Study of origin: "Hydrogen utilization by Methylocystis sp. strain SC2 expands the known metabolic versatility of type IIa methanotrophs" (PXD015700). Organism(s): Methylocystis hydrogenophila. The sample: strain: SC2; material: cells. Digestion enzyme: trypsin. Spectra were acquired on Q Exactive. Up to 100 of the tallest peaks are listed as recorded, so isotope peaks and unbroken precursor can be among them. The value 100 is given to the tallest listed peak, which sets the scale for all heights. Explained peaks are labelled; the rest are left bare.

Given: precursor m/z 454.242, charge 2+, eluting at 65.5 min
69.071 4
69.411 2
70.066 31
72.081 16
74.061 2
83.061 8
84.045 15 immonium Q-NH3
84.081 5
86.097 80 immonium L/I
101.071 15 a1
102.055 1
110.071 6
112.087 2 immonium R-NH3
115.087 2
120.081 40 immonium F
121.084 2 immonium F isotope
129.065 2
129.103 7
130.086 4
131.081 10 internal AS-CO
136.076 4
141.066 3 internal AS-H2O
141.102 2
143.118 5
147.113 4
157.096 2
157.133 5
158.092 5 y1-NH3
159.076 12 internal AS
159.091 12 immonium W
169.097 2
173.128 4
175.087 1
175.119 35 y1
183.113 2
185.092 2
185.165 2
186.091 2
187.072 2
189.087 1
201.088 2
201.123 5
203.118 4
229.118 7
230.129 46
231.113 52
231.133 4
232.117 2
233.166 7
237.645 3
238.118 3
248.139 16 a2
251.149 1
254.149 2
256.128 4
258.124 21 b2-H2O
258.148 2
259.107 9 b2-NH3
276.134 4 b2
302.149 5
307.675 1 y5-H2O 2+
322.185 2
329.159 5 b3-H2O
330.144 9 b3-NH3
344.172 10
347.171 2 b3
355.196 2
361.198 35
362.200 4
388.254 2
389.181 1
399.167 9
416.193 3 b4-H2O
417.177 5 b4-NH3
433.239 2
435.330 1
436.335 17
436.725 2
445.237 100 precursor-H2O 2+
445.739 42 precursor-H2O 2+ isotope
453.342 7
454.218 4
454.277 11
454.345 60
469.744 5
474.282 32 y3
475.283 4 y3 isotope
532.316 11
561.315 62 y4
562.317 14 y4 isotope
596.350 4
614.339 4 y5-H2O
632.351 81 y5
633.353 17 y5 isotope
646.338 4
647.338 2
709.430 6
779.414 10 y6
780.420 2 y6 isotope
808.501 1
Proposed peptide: QFASWLR (60%); QFASLWR (40%)
These differ by one swap of neighbours.
Neutral mass: 906.469 Da